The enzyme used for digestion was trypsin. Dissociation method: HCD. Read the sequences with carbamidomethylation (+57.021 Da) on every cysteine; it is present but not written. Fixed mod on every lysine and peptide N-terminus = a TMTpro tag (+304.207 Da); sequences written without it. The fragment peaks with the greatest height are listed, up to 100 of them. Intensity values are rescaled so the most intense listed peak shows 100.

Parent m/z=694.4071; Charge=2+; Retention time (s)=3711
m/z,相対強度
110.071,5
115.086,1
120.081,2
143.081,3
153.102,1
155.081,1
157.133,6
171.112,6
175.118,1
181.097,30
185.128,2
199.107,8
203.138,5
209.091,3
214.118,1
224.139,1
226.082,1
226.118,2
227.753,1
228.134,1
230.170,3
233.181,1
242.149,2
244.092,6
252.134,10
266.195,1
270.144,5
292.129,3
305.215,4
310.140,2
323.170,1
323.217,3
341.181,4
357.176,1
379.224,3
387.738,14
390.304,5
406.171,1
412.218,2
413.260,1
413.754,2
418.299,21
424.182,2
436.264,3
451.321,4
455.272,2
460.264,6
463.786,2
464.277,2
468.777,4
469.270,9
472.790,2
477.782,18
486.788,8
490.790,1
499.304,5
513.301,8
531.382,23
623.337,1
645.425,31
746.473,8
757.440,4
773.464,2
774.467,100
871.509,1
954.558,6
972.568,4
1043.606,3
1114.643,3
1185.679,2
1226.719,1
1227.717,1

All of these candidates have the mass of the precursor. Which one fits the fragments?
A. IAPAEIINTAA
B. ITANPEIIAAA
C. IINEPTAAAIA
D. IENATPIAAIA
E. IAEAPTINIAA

C, that is, IINEPTAAAIA. Matches among the b and y ions: 2 for A, 3 for B, 9 for C, 5 for D and 3 for E.

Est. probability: 0.99
Matched peaks:
int(AA-CO): 115.09
int(AA): 143.08
int(PT-CO): 171.11
int(PT-H2O): 181.10
y2-H2O: 185.13
int(PT): 199.11
y2: 203.14
int(AAA): 214.12
int(NE-H2O): 226.08
int(IN): 228.13
int(NE): 244.09
int(PTA-H2O): 252.13
int(PTA): 270.14
tag ion: 305.22
int(PTAA): 341.18
int(INE): 357.18
a1: 390.30
int(PTAAA): 412.22
b1: 418.30
b2: 531.38
b3: 645.43
a4: 746.47
b4-NH3: 757.44
b4: 774.47
b6-H2O: 954.56
b6: 972.57
b7: 1043.61
b8: 1114.64
b9: 1185.68